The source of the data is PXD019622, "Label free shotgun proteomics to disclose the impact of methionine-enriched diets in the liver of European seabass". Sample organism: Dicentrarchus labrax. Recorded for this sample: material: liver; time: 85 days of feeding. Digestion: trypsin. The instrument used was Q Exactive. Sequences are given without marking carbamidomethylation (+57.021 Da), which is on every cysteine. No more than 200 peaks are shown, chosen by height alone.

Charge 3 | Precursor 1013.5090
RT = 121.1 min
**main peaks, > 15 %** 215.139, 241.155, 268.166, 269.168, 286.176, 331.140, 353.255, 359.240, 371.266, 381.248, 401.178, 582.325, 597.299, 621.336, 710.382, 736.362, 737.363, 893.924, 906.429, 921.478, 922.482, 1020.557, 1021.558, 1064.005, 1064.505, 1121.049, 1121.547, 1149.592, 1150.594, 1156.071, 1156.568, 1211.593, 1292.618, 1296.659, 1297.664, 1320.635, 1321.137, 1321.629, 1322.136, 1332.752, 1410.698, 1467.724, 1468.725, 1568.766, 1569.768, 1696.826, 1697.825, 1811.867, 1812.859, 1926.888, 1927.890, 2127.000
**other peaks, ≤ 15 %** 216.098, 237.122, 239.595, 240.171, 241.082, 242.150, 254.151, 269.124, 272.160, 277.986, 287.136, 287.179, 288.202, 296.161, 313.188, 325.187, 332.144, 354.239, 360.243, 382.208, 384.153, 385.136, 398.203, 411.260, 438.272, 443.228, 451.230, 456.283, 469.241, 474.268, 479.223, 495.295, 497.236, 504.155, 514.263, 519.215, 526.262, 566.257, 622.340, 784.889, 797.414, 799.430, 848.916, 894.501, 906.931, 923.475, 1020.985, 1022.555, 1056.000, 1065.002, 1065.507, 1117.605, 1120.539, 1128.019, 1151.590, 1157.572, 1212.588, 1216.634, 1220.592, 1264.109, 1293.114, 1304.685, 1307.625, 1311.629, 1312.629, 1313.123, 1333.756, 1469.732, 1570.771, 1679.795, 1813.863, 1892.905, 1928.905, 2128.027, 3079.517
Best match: LATLGGSQALSLDDQTGNFEVGKDFDALR
Certainty: confident, 99%
Alternative assignments: nothing close
Mods: none | Elemental formula: C131H208N36O47 | Calculated monoisotopic mass: 3037.4993 Da | Share of listed intensity explained: 74% | Cleavages seen: 21 of 28
Interpreted peaks: internal TL 215.139; internal SQ 216.098; internal TLG-H2O 254.151; b3-H2O 268.166; internal SQA-H2O 269.124; b3-H2O iso1 269.168; internal TLG 272.160; b3 286.176; internal SQA 287.136; b3 iso1 287.179; y2 288.202; internal QAL 313.188; y3 359.240; y3 iso1 360.243; b4-H2O 381.248; internal QTGN 401.178; b5-H2O 438.272; b5 456.283; y4 474.268; b6-H2O 495.295; b7-H2O 582.325; y5 621.336; y5 iso1 622.340; b8-H2O 710.382; y6 736.362; y6 iso1 737.363; y14 2+ 784.889; b9 799.430; y15 2+ 848.916; b10-H2O 894.501; y16 2+ 906.429; y16 2+ iso1 906.931; y8 921.478; y8 iso1 922.482; y9 1020.557; y9 iso1 1021.558; y9 iso2 1022.555; y19 2+ 1064.005; y19 2+ iso1 1064.505; y19 2+ iso2 1065.002; y19 2+ iso3 1065.507; y20 2+ 1120.539; y20 2+ iso1 1121.049; y20 2+ iso2 1121.547; y10 1149.592; y10 iso1 1150.594; y10 iso2 1151.590; y21 2+ 1156.071; y21 2+ iso1 1156.568; y22-NH3 2+ 1211.593; y11 1296.659; y11 iso1 1297.664; y25-H2O 2+ 1311.629; y25 2+ 1320.635; y25 2+ iso1 1321.137; y25 2+ iso2 1321.629; y25 2+ iso3 1322.136; y12 1410.698; y13 1467.724; y13 iso1 1468.725; y13 iso2 1469.732; y14 1568.766; y14 iso1 1569.768; y14 iso2 1570.771; y15-NH3 1679.795; y15 1696.826; y15 iso1 1697.825; y16 1811.867; y16 iso1 1812.859; y16 iso2 1813.863; y17 1926.888; y17 iso1 1927.890; y17 iso2 1928.905; y19 2127.000